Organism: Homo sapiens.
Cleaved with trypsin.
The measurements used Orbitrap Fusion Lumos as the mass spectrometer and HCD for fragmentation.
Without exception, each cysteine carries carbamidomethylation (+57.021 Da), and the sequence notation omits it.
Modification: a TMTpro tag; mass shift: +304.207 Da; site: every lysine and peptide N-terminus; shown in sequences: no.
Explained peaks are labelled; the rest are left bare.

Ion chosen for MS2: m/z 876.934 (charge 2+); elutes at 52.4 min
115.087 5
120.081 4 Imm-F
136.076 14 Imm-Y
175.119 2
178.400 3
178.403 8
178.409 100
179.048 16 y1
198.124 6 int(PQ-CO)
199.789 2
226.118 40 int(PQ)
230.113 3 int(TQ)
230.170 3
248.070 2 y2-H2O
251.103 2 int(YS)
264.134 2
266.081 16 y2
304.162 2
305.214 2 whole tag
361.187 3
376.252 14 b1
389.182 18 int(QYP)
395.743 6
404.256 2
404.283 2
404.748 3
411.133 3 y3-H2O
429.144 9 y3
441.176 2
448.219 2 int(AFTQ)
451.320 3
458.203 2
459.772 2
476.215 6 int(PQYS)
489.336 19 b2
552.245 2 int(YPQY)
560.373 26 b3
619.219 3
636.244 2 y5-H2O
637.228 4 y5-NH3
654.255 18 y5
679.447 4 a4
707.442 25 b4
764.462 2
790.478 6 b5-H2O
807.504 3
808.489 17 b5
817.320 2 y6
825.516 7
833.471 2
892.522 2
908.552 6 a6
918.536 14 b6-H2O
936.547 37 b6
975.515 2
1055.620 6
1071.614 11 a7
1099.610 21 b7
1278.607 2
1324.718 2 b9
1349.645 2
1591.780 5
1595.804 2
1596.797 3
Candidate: AIAFTQYPQYSC
Posterior probability: 0.99
PTMs: only the fixed ones
Formula: C74[13C]7H118N16[15N]2O23S
Monoisotopic mass: 1751.8513 Da
Bond coverage: 10 of 11
Observed mass: 1751.853 Da
Residues the ladder does not order: P8-Q9